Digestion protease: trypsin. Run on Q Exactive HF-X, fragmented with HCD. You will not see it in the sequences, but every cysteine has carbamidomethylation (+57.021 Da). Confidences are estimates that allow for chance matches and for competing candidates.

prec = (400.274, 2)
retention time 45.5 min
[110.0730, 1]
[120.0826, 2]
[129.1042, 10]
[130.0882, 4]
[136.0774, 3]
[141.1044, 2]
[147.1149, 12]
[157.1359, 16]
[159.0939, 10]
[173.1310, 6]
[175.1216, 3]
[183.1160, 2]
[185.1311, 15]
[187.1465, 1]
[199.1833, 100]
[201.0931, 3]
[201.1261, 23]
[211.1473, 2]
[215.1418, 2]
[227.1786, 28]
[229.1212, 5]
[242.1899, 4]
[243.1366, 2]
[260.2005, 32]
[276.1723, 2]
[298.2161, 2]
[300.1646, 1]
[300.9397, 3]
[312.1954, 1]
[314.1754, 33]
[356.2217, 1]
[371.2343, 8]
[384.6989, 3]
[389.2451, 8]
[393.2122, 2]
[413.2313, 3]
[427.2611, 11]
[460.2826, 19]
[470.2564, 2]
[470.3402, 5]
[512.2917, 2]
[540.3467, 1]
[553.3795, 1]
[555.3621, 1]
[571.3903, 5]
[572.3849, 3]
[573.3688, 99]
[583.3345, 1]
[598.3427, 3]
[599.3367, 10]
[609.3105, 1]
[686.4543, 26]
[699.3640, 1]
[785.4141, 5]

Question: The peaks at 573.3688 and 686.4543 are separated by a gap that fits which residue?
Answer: A residue mass of 113.0841, that of leucine or isoleucine (L/I), matches the observed gap of 113.0855.

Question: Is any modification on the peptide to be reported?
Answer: No, nothing to report.

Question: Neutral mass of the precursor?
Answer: Result 798.533 Da; calc: (m/z − 1.00728) × 2.

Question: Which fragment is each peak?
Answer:
| m/z | ion |
|---|---|
| 129.1042 | y1-18 |
| 130.0882 | y1-17 |
| 147.1149 | y1 |
| 157.1359 | internal LA-28 |
| 185.1311 | internal LA |
| 199.1833 | a2 |
| 215.1418 | internal EL-28 |
| 227.1786 | b2 |
| 242.1899 | y2-18 |
| 243.1366 | internal EL |
| 260.2005 | y2 |
| 298.2161 | internal ILA |
| 314.1754 | internal LAE |
| 371.2343 | y3-18 |
| 389.2451 | y3 |
| 427.2611 | internal ILAE |
| 460.2826 | y4 |
| 540.3467 | b5 |
| 555.3621 | y5-18 |
| 573.3688 | y5 |
| 686.4543 | y6 |

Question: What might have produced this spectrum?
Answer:
1) IILAELK [0.99]

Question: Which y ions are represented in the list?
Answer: y1, y2, y3, y4, y5 and y6.

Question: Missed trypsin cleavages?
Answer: No.

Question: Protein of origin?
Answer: 5-formyltetrahydrofolate cyclo-ligase (CKN69_12270, A0A7Z8CYE5, Carnobacterium divergens), residues 9 to 15.

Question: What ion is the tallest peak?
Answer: The ion a2 gives the peak at m/z 199.1833; it corresponds to the first 2 residues (II), charge 1+, minus CO.